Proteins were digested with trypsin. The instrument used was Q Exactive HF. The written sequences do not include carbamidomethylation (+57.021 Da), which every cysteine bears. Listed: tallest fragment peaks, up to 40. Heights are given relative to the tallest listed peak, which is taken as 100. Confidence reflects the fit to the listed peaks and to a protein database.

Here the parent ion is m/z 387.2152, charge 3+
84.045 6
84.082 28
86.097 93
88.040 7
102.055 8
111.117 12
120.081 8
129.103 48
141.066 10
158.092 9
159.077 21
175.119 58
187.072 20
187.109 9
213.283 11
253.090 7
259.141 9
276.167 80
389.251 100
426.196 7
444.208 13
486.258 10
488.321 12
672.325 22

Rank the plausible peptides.
GEKELDVLTR [99%]

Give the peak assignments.
m/z 84.045: immonium E-H2O
m/z 84.082: immonium K-NH3
m/z 86.097: immonium L/I
m/z 88.040: immonium D
m/z 102.055: immonium E
m/z 158.092: y1-NH3
m/z 159.077: a2
m/z 175.119: y1
m/z 187.072: b2
m/z 259.141: y2-NH3
m/z 276.167: y2
m/z 389.251: y3
m/z 426.196: b4-H2O
m/z 444.208: b4
m/z 486.258: internal KELD
m/z 488.321: y4
m/z 672.325: b6

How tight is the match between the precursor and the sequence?
Against the calculated m/z of 387.2154, the error is -0.6 ppm.

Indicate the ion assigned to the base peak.
The ion observed at m/z 389.251 is y3. It represents the last 3 residues (LTR), charge 1+.